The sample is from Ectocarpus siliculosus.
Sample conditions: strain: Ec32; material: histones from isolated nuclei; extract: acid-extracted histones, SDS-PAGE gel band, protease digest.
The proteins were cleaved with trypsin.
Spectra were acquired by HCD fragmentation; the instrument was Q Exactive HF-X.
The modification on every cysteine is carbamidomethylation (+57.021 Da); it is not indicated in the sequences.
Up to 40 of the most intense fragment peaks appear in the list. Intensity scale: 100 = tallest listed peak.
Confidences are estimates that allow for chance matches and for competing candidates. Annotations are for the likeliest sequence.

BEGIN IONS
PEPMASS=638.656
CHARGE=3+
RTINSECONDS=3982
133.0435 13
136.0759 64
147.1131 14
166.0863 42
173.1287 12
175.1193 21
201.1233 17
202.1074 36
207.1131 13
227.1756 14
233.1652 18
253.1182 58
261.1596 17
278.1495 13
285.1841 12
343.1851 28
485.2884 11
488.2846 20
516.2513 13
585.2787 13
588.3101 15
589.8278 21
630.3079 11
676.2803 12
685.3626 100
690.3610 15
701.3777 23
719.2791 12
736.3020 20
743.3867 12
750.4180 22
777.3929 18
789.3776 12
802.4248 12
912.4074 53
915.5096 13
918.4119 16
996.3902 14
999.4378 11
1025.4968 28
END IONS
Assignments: 133.0435 is a1 | 136.0759 is immonium Y | 175.1193 is y1 | 343.1851 is y7(2+) | 588.3101 is y6 | 589.8278 is y12(2+) | 685.3626 is y7 | 719.2791 is b6-NH3 | 736.3020 is b6 | 912.4074 is b8-H2O
Top hit: CGINYQPPTVVPGGDLAR (60%)
Measured neutral mass: 1912.946 Da